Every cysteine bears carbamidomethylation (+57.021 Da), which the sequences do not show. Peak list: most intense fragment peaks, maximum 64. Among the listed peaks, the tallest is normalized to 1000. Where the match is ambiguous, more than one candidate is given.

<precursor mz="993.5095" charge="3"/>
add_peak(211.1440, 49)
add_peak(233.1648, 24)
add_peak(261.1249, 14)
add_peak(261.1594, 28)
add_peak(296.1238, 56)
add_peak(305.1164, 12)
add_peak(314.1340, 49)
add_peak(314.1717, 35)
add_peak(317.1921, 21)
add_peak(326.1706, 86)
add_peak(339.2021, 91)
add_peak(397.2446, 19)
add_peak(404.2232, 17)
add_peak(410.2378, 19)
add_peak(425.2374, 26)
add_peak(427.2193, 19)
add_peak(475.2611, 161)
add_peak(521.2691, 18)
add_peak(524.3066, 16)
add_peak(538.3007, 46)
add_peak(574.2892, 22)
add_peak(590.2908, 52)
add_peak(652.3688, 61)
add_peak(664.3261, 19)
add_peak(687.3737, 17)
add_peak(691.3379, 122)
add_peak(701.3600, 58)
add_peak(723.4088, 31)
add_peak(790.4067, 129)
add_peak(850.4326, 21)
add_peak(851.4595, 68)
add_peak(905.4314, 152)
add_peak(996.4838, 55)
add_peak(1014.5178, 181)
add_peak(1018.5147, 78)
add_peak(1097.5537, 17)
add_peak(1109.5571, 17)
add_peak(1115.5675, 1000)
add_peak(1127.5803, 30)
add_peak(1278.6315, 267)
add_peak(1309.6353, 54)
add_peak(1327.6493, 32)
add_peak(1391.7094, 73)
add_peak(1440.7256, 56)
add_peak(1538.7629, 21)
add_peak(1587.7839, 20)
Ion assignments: 317.1921 y3 +AAR, 404.2232 y4 +S, 475.2611 y5 +A, 590.2908 y6 +D, 691.3379 y7 +T, 790.4067 y8 +V, 905.4314 y9 +D, 1018.5147 y10 +L, 1115.5675 y11 +P, 1278.6315 y12 +Y, 1391.7094 y13 +L, 1538.7629 y14 +F, 314.1717 b3 +ALE, 524.3066 b5 +PL, 652.3688 b6 +Q, 723.4088 b7 +A, 851.4595 b8 +Q, 1014.5178 b9 +Y, 1327.6493 b12 +PDT, 1440.7256 b13 +L, 1587.7839 b14 +F, 1097.5537 y11-H2O, 1309.6353 b12-H2O, 211.1440 internal-PL, 233.1648 internal-LF-CO, 261.1249 internal-YP, 261.1594 internal-LF, 296.1238 internal-PDT-H2O, 314.1340 internal-PDT, 326.1706 internal-PLD, 339.2021 internal-PLQ, 410.2378 internal-PLQA, 425.2374 internal-PLDV, 427.2193 internal-PDTL, 538.3007 internal-PLQAQ, 574.2892 internal-PDTLF, 687.3737 internal-PDTLFL, 701.3600 internal-PLQAQY
First choice: ALEPLQAQYPDTLFLYPLDVTDASAAR
Probability: 0.99
Error: -0.2 ppm; Bond coverage: 19 of 26; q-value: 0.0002; Species: Verticillium dahliae; Neutral mass: 2977.507 Da

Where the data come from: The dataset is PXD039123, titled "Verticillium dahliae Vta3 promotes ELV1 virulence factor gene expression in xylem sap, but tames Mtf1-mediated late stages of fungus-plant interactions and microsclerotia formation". The analysed material came from Verticillium dahliae JR2. Experimental condition: strain: JR2; material: mycelium; medium: potato dextrose medium; time: 5 days growth; extract: GFP-Trap pull-down eluate. Protein cleavage by trypsin. Instrument of acquisition: Q Exactive HF. Fragment peaks have been charge-reduced to 1+ wherever their charge could be determined.